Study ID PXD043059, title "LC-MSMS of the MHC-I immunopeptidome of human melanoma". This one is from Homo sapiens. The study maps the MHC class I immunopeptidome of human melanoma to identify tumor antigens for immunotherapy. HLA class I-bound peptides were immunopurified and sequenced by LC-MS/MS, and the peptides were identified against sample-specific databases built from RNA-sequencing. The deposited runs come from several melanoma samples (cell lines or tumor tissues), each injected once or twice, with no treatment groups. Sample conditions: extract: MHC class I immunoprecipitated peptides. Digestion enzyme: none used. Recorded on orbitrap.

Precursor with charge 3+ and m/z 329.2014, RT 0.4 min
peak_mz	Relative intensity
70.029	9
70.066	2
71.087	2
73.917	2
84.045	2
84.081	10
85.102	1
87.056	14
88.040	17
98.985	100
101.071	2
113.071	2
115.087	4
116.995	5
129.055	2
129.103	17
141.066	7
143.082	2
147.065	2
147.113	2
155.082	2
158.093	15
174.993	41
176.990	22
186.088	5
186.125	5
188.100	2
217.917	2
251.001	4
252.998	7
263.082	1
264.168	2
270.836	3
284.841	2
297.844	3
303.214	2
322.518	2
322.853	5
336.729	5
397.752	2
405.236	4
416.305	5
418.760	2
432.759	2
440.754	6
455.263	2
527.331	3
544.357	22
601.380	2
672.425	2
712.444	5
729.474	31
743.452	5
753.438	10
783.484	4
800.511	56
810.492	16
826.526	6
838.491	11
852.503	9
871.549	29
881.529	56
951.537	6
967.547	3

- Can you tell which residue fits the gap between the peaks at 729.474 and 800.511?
  gap=71.037; residue=alanine (A); residue mass=71.037

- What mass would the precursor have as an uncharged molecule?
  First m/z − 1.00728, then × 3: 984.582 Da.

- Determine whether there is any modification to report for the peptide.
  No, there is none to report.

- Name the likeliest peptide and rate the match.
  NAAGKQLRK
Posterior probability: 99%

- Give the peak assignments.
  147.113 -> y1, 303.214 -> y2, 544.357 -> y4, 336.729 -> y5 2+, 729.474 -> y6, 800.511 -> y7, 871.549 -> y8, 186.088 -> b2, 129.103 -> y1-H2O, 527.331 -> y4-NH3, 264.168 -> y4-NH3 2+, 712.444 -> y6-NH3, 783.484 -> y7-NH3, 87.056 -> a1, 158.093 -> a2, 84.045 -> imm(Q-NH3), 84.081 -> imm(K-NH3), 101.071 -> imm(Q)

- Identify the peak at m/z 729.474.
  For m/z 729.474, the assignment is y6: the last 6 residues (GKQLRK), charge 1+.